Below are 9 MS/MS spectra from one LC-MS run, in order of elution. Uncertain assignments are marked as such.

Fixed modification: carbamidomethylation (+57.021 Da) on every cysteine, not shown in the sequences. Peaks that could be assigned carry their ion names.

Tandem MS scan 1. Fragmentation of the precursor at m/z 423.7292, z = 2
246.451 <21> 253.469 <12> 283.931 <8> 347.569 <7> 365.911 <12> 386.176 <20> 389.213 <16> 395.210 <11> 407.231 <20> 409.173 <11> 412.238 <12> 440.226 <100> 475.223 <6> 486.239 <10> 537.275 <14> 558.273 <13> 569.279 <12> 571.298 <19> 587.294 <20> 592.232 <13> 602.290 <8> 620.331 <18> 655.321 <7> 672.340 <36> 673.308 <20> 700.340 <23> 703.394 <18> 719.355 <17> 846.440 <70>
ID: no confident match

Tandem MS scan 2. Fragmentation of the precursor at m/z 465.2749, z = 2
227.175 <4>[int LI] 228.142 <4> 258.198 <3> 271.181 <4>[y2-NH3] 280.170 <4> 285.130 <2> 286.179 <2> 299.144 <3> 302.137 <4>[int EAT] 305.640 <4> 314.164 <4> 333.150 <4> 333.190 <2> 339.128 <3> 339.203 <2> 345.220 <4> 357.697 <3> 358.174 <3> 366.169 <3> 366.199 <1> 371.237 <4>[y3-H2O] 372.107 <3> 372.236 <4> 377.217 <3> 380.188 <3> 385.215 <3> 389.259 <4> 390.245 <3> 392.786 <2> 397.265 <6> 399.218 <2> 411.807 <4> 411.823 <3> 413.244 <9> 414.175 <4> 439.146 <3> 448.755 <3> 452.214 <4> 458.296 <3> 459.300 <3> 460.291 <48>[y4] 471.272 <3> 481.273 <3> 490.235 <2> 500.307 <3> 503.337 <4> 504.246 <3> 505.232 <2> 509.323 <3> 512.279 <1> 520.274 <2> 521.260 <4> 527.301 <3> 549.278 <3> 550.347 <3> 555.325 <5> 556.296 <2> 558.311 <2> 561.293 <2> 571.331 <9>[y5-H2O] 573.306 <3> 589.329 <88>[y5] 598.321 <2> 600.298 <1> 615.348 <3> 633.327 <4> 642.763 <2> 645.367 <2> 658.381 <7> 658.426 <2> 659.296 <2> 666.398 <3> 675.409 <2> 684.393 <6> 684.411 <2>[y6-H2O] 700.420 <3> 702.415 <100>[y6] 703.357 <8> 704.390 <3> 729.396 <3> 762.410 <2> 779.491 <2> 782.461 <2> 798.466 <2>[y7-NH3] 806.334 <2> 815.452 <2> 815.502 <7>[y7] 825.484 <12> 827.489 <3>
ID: NLIEATLR
Assignment confidence: unlikely, 30%
Other contenders: none

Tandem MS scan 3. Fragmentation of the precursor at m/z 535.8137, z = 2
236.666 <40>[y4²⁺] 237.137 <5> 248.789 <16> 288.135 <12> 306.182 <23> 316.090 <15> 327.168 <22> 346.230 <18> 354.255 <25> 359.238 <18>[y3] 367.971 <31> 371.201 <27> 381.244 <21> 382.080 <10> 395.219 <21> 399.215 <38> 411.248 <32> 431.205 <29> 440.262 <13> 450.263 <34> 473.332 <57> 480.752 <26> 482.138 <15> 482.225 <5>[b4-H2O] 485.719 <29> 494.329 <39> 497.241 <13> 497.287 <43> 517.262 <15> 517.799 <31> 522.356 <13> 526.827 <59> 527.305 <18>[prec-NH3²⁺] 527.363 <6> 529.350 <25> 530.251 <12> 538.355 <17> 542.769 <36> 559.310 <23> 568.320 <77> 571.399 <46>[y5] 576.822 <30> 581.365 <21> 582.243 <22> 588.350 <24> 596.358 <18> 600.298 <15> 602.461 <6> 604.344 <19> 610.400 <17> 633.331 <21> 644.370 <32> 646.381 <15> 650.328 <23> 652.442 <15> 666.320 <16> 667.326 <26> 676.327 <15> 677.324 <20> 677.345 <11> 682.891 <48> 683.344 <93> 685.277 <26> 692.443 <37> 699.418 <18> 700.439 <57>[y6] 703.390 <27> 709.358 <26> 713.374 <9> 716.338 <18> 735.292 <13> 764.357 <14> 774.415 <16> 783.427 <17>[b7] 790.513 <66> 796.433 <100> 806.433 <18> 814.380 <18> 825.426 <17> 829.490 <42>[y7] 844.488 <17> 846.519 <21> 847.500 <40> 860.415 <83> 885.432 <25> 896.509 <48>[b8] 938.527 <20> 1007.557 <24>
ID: QIEEVIAIR
Assignment confidence: probable, 90%
Other contenders: none
PTMs: none; Elemental formula: C47H83N13O15; Monoisotopic mass: 1069.6132 Da; Matched intensity: 12%
Probably mixed in: LKPLAVSVLDAGGHVK, 3+, precursor 535.32. Ions: y4 440.26 | y5 497.29 | y6 568.32 | y7 683.34 | y8 796.43

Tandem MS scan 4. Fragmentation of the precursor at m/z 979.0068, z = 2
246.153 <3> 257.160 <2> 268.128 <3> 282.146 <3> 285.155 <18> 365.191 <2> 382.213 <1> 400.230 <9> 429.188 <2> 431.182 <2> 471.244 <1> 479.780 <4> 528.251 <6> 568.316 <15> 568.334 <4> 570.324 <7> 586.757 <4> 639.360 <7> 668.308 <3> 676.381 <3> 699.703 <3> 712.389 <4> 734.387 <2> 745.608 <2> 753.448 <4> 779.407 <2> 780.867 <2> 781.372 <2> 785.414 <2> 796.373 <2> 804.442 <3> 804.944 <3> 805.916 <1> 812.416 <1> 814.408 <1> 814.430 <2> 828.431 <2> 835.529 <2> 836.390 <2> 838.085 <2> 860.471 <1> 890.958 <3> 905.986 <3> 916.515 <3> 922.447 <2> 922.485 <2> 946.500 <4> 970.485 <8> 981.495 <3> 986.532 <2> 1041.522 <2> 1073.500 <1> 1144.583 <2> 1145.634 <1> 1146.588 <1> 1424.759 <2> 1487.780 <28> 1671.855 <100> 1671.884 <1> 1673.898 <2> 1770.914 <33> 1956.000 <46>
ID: unknown
Some peaks fit a peptide that may have been co-isolated: NAVPSPM(ox)VGTAYLAPAPGAR, 2+, precursor 978.50. Ions: b3 285.16 | y4 400.23 | y6 568.32 | y7 639.36 | y17 1671.86 | y18 1770.91

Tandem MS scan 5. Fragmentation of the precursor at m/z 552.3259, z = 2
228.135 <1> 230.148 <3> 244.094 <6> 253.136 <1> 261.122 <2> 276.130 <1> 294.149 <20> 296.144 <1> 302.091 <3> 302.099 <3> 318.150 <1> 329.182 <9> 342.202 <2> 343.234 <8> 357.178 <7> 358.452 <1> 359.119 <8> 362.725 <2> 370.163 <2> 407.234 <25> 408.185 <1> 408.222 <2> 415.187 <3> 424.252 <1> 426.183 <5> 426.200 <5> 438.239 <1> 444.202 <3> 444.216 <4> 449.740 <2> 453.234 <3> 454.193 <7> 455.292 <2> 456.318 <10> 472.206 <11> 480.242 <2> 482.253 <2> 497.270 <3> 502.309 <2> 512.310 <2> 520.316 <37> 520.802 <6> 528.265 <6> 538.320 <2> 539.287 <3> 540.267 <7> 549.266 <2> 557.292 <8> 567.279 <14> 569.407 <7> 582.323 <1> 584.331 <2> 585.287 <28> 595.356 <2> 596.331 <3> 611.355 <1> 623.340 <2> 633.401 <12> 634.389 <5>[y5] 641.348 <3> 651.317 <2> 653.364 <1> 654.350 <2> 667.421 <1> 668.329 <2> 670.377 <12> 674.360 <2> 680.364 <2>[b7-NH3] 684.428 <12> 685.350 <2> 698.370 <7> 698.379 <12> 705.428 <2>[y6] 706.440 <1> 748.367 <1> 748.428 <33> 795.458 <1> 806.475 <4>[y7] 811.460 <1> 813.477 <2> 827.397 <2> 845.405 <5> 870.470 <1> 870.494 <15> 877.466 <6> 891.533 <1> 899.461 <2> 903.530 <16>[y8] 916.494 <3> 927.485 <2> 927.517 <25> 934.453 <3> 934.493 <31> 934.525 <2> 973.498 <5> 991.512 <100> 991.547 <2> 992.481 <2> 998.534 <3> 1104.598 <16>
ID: LSPTAVQIFK
Assignment confidence: possible, 60%
Other contenders: none
Probably mixed in: IGGEDLLIM(ox)K, 2+, precursor 552.80. Ions: b3 228.14 | y2 294.15 | b4 357.18 | y3 407.23 | b5 472.21 | y4 520.32 | b6 585.29 | y5 633.40 | b7 698.37 | y6 748.43 | b8 811.46 | y7 877.47 | y8 934.49 | y9 991.51

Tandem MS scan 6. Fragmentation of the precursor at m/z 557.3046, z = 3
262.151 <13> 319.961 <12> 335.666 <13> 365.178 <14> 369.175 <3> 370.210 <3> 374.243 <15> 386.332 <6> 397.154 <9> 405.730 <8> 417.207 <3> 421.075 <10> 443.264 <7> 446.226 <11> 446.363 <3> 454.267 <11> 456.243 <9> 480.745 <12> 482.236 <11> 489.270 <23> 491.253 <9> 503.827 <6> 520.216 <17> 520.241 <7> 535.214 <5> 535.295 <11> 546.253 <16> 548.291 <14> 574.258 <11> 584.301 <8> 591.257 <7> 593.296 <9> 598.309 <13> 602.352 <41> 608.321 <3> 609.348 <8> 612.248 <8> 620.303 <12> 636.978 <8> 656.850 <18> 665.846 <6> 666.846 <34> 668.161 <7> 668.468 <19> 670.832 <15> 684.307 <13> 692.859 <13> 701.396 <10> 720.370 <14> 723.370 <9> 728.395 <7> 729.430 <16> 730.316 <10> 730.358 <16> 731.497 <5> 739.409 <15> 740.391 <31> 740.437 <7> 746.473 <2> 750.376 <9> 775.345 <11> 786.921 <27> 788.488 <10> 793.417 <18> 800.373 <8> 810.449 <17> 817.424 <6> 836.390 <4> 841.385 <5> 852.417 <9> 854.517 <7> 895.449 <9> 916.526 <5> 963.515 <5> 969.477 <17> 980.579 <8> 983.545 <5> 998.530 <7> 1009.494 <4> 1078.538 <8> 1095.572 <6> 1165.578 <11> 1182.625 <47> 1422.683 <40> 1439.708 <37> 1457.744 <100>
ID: not identified

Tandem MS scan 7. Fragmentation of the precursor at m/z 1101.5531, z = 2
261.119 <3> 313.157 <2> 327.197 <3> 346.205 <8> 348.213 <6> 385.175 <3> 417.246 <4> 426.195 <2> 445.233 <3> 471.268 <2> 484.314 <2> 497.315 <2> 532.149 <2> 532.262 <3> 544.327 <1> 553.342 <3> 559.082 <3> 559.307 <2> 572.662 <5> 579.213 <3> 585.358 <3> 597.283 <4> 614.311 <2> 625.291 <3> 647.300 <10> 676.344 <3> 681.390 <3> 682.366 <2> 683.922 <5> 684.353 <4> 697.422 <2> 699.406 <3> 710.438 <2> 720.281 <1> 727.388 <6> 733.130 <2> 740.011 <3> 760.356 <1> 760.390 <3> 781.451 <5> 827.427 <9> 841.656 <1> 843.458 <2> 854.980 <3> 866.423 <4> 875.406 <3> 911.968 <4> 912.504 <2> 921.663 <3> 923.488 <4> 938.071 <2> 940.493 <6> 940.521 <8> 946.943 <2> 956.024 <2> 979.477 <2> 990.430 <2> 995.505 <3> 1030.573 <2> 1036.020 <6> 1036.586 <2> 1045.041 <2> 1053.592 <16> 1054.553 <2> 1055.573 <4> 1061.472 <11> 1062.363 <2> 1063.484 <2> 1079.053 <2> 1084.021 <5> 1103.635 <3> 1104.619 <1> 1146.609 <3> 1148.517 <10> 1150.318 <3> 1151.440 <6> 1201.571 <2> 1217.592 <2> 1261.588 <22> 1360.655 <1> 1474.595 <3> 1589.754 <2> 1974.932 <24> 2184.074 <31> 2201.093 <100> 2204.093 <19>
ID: no reliable match
Some peaks fit a peptide that may have been co-isolated: IINESGLNVISADDLDDAAQK, 2+, precursor 1101.05. Ions: y4 417.25 | b6 614.31 | y6 647.30 | y8 875.41 | b10 1053.59 | y10 1061.47 | y12 1261.59 | y13 1360.66 | y19 1974.93

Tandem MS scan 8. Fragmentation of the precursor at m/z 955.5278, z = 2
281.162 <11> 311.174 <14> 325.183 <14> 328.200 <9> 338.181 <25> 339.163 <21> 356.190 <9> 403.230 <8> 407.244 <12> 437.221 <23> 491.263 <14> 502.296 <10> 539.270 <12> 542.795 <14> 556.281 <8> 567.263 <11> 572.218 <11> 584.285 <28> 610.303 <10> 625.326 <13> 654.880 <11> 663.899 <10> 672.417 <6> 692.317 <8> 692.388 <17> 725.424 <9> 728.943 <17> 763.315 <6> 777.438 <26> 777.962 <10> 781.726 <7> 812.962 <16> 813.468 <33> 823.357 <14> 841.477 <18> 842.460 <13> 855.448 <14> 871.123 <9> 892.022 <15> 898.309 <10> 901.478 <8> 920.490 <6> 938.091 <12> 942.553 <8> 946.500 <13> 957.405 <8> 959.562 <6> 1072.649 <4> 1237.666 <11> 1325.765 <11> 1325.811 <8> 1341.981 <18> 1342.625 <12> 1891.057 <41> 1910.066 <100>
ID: unknown

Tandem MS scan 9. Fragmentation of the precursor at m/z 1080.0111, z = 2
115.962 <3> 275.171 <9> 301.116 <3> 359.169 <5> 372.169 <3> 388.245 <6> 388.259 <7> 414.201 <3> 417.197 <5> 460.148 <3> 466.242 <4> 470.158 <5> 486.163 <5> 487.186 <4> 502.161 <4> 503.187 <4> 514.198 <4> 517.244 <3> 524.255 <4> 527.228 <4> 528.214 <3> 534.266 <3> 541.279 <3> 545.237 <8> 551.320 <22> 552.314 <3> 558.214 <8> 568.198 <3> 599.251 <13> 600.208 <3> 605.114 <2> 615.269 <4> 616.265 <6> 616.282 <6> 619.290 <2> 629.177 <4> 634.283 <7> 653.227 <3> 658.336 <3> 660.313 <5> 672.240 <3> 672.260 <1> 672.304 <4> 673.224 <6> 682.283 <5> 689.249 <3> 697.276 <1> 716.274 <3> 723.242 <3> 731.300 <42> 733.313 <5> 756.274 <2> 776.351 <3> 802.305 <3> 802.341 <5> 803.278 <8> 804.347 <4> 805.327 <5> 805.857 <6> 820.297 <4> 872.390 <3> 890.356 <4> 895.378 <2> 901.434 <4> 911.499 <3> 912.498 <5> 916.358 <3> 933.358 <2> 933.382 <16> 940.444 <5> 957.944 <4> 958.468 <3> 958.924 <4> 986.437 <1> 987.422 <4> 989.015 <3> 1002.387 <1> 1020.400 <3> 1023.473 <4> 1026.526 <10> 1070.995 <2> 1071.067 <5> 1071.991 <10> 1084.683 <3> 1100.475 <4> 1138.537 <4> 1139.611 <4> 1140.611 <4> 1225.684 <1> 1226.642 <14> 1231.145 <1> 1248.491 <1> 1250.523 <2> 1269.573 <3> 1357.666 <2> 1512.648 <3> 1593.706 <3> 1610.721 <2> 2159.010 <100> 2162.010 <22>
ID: no peptide assigned

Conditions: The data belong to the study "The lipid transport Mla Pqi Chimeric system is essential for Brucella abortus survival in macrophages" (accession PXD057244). The biological material was derived from Brucella abortus. The sample: material: cell lysate; extract: Strep-tag affinity pull-down of MpcA (MagStrep XT beads). The peptides result from digestion with trypsin. Analysis was carried out on timsTOF Pro.